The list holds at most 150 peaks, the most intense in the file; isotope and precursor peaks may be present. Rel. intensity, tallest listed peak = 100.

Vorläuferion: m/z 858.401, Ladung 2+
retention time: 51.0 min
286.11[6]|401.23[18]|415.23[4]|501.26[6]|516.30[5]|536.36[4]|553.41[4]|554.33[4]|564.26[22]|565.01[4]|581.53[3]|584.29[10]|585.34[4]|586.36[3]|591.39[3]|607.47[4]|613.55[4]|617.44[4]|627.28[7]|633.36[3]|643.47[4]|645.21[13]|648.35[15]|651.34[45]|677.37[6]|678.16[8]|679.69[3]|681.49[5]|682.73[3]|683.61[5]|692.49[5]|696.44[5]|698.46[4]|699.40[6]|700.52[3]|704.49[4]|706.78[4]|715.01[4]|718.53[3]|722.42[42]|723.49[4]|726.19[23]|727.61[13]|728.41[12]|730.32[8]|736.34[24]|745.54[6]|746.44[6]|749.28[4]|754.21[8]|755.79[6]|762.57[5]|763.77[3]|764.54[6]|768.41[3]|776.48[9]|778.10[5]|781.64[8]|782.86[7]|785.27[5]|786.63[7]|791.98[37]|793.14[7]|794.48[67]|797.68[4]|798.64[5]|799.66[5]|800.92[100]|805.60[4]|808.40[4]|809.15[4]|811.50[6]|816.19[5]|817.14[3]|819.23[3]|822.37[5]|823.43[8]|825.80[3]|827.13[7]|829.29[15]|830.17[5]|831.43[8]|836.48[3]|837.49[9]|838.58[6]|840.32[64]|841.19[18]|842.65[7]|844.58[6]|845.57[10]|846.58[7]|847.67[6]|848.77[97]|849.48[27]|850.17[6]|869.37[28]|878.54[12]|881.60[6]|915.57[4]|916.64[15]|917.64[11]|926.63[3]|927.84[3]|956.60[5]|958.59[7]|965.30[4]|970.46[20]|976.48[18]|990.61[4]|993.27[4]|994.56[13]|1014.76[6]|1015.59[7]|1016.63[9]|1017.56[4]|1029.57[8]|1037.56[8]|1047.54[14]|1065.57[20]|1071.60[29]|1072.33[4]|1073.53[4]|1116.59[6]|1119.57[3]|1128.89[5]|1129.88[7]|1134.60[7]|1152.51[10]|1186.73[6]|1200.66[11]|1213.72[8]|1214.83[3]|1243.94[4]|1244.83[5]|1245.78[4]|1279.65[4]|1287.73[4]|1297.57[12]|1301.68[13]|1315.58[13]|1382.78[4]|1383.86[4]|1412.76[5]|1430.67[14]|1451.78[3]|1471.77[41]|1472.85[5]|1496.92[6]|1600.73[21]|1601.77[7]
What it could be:
- VWETETTFASYREP [99%]
Modified residues: none
Chemical formula: C78H110N18O26
Calculated monoisotopic mass: 1714.7839 Da
Explained intensity: 43%
Cleavages seen: 12 of 13
Measured neutral mass: 1714.787 Da
Residues whose order the peaks leave open: V1-W2
Annotation: 286.11 b2, 401.23 y3, 415.23 b3, 516.30 b4, 564.26 y4, 627.28 b5-H2O, 633.36 y5-H2O, 645.21 b5, 651.34 y5, 722.42 y6, 723.49 y6 isotope, 736.34 b12++, 746.44 b6, 791.98 b13-H2O++, 800.92 b13++, 849.48 p-H2O++, 869.37 y7, 970.46 y8, 976.48 b8-H2O, 994.56 b8, 1037.56 a9, 1047.54 b9-H2O, 1065.57 b9, 1071.60 y9, 1134.60 b10-H2O, 1152.51 b10, 1200.66 y10, 1297.57 b11-H2O, 1301.68 y11, 1315.58 b11, 1412.76 y12-H2O, 1430.67 y12, 1471.77 b12, 1472.85 b12 isotope, 1600.73 b13, 1601.77 b13 isotope

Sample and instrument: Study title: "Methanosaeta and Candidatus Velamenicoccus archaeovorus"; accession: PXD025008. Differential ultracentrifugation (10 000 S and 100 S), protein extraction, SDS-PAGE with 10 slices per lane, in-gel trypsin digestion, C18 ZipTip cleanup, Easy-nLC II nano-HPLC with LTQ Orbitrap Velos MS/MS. Conditions of this sample: run type: fraction series; organism: Methanosaeta and Candidatus Velamenicoccus archaeovorus (enrichment culture); material: cells; medium: methanogenic medium with limonene as carbon source; fraction: gel slice 10. enzyme=trypsin. Mass spectrometer LTQ Orbitrap Velos, fragmentation CID. Fragment m/z values are accurate only to about 0.5.